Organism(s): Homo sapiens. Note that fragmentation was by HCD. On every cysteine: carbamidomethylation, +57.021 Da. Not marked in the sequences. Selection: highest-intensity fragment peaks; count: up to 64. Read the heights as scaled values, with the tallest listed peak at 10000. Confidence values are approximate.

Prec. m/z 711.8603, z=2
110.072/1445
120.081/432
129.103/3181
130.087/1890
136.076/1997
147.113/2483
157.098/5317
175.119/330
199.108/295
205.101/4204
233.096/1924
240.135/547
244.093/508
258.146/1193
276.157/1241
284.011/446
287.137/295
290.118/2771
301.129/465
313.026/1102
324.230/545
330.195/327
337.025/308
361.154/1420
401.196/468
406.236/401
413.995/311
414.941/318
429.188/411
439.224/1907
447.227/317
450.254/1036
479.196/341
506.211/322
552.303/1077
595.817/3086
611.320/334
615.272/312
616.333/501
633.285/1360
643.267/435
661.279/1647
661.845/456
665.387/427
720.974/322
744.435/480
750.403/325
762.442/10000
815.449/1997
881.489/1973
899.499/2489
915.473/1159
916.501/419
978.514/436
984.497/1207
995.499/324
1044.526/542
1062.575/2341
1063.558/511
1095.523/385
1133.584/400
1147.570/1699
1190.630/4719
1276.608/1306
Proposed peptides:
- TMGAYHPLLYEK (prob. 0.99)
Modified residues: none
Calculated monoisotopic mass: 1421.7013 Da
Error: +3.3 ppm
Intensity explained: 76%
Order taken from the database: T1-M2
Fragment matches:
110.072	imm(H)
129.103	y1-H2O
130.087	y1-NH3
136.076	imm(Y)
147.113	y1
205.101	a2
233.096	b2
258.146	y2-H2O
276.157	y2
290.118	b3
301.129	internal YH
324.230	internal PLL
361.154	b4
429.188	internal GAYH
439.224	y3
450.254	y7++
506.211	b5-H2O
552.303	y4
595.817	y10++
616.333	internal PLLYE
633.285	a6
643.267	b6-H2O
661.279	b6
665.387	y5
744.435	y6-H2O
762.442	y6
881.489	y7-H2O
899.499	y7
984.497	b9
1062.575	y8
1133.584	y9
1147.570	b10
1190.630	y10
1276.608	b11